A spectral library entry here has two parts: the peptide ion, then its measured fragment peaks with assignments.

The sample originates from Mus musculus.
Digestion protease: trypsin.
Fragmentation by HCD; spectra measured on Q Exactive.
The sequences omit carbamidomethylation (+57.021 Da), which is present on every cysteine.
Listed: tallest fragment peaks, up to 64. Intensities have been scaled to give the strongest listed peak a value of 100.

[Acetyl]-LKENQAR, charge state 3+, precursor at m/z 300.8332
617.298 [15] <y5> | 600.272 [9] <y5-NH3> | 599.289 [2] <y5-H2O> | 583.245 [3] | 565.235 [2] | 488.256 [10] <y4> | 487.145 [2] | 482.198 [3] |
471.230 [8] <y4-NH3> | 454.202 [3] | 413.238 [5] <b3> | 395.228 [3] <b3-H2O> | 374.214 [9] <y3> | 373.200 [11] <y6 2+> | 364.687 [18] <y6-NH3 2+> | 363.128 [2] |
357.187 [32] <y3-NH3> | 356.173 [7] | 347.167 [3] | 340.160 [3] | 310.175 [2] | 309.155 [2] <y5 2+> | 284.196 [3] <b2> | 266.185 [3] <b2-H2O> |
256.140 [3] | 246.155 [39] <y2> | 241.633 [4] | 240.133 [5] | 232.628 [6] | 229.128 [5] <y2-NH3> | 227.112 [3] | 226.081 [3] |
213.123 [3] | 206.600 [3] | 205.706 [3] | 195.112 [2] | 179.097 [8] <y3-NH3 2+> | 178.605 [3] | 175.118 [38] <y1> | 171.112 [4] |
158.092 [11] <y1-NH3> | 155.081 [2] | 129.102 [35] | 129.065 [2] | 128.107 [100] <a1> | 126.091 [2] | 116.070 [4] | 114.066 [3] |
112.087 [4] <immonium R-NH3> | 112.075 [3] | 110.096 [5] | 104.107 [8] | 102.055 [11] <immonium E> | 101.107 [3] <immonium K> | 101.071 [8] <immonium Q> | 100.112 [4] |
87.055 [4] <immonium N> | 86.097 [29] <immonium L/I> | 84.081 [70] <immonium K-NH3> | 84.045 [37] <immonium E-H2O> | 72.081 [8] | 72.045 [15] | 70.065 [10] | 70.029 [14]
Match probability: 0.90